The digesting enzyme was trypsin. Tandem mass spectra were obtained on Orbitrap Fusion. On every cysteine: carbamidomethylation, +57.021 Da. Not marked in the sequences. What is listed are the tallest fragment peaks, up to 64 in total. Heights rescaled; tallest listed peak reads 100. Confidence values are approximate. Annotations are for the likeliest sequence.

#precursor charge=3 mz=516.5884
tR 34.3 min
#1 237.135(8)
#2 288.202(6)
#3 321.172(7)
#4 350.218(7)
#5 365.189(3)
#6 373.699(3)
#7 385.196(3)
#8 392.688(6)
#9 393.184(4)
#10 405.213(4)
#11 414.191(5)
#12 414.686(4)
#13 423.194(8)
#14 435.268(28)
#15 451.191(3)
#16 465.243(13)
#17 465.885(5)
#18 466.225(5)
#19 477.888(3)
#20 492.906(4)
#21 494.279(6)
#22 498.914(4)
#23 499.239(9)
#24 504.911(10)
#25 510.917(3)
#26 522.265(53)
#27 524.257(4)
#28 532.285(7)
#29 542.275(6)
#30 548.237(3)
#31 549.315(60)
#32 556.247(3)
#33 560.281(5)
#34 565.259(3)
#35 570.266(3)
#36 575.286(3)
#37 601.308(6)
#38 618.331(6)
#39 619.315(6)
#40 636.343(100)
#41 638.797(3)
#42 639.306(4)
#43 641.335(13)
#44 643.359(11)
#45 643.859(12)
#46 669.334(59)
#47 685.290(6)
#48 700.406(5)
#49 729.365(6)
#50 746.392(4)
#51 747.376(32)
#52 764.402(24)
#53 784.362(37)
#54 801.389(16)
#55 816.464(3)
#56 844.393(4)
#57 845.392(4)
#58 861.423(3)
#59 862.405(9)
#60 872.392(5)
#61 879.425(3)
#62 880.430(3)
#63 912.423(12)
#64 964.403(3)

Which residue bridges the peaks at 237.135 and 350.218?
With a residue mass of 113.084, leucine or isoleucine (L/I) matches the gap of 113.083.

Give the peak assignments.
237.14 (b2); 288.20 (y2); 350.22 (b3); 373.70 (y6-H2O 2+); 392.69 (b7 2+); 435.27 (y3); 465.24 (b4); 510.92 (p-NH3 3+); 522.27 (b5); 532.29 (y4-NH3); 548.24 (b10-H2O 2+); 549.32 (y4); 618.33 (y5-H2O); 619.32 (y5-NH3); 636.34 (y5); 641.34 (a6); 669.33 (b6); 746.39 (y6-H2O); 747.38 (y6-NH3); 764.40 (y6); 784.36 (b7); 861.42 (y7-H2O); 862.41 (y7-NH3); 879.43 (y7); 880.43 (y7 isotope); 912.42 (b8)

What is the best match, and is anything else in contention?
VHLDGFDQSNFLR (secure)